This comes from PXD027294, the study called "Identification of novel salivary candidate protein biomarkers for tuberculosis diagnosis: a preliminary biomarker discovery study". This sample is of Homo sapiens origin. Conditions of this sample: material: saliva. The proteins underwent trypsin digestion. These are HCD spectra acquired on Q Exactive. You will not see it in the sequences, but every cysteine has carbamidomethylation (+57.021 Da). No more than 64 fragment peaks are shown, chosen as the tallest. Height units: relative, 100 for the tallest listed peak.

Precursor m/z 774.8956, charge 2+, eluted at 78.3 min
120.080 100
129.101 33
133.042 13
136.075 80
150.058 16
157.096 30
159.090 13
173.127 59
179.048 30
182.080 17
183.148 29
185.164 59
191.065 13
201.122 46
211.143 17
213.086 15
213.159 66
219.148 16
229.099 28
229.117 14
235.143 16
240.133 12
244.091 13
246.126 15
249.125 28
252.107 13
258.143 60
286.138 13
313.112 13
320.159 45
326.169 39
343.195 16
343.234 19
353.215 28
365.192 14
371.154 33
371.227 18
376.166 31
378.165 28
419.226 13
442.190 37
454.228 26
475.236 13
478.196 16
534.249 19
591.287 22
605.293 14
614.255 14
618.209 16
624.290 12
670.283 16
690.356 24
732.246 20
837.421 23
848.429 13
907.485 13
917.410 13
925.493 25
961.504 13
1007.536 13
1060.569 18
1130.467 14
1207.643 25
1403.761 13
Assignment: VIISAPSADAPMFVM
Est. probability: 65%
Next best: none of these (35%)
Measured neutral mass: 1547.777 Da
What each peak is: 120.080 (immonium F) | 150.058 (y1) | 185.164 (a2) | 213.159 (b2) | 249.125 (y2) | 371.154 (internal PSAD) | 376.166 (internal PMF) | 442.190 (internal PSADA) | 475.236 (internal PMFV) | 624.290 (y5) | 907.485 (b10-H2O) | 925.493 (b10)